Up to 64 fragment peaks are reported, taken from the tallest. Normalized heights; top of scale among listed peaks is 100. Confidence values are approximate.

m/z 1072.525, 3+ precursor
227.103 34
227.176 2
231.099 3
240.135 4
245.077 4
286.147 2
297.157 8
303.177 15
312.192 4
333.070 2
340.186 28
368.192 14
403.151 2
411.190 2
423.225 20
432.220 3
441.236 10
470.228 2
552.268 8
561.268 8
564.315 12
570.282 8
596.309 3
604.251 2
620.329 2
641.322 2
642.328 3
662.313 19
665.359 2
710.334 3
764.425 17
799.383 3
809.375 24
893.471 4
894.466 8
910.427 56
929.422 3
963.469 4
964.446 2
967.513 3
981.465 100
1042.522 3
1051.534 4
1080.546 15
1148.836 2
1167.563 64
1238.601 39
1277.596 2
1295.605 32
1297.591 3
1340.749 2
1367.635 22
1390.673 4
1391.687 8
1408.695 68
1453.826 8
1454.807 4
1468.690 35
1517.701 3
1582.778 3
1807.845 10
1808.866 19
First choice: APAQPVTVESADELPEITEASVATFTEEQR
Estimated confidence: very high, 99%
PTMs: none
Molecular formula: C138H219N35O53
Calculated monoisotopic mass: 3214.5517 Da
Explained intensity: 84%
Bonds covered: 21 of 29
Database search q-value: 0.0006
Neutral mass: 3214.553 Da
Stretches of unproven order: A1-A3, P5-V6, S10-A11, D12-E13, P15-I17, Q29-R30
Peak identities: 303.177 = y2, 432.220 = y3, 561.268 = y4, 662.313 = y5, 809.375 = y6, 910.427 = y7, 981.465 = y8, 1080.546 = y9, 1167.563 = y10, 1238.601 = y11, 1367.635 = y12, 1468.690 = y13, 1807.845 = y16, 240.135 = b3, 368.192 = b4, 564.315 = b6, 665.359 = b7, 764.425 = b8, 893.471 = b9, 1051.534 = b11, 1295.605 = b13, 1408.695 = b14, 286.147 = y2-NH3, 964.446 = y8-NH3, 963.469 = b10-NH3, 1277.596 = b13-H2O, 1390.673 = b14-H2O, 1391.687 = b14-NH3, 227.103 = int. PE, 231.099 = int. TE, 245.077 = int. DE, 297.157 = int. PAQ, 340.186 = int. ELP, 441.236 = int. PEIT

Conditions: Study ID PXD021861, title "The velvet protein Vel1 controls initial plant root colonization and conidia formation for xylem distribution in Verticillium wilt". Origin (species): Verticillium dahliae JR2. Experimental condition: strain: JR2; material: mycelium; medium: potato dextrose medium; time: 72 h growth; extract: GFP-Trap affinity pull-down. Digestion was done with trypsin. Instrument: Q Exactive HF. The peak lists were processed by MaxQuant, which moves fragments of known charge to their 1+ m/z.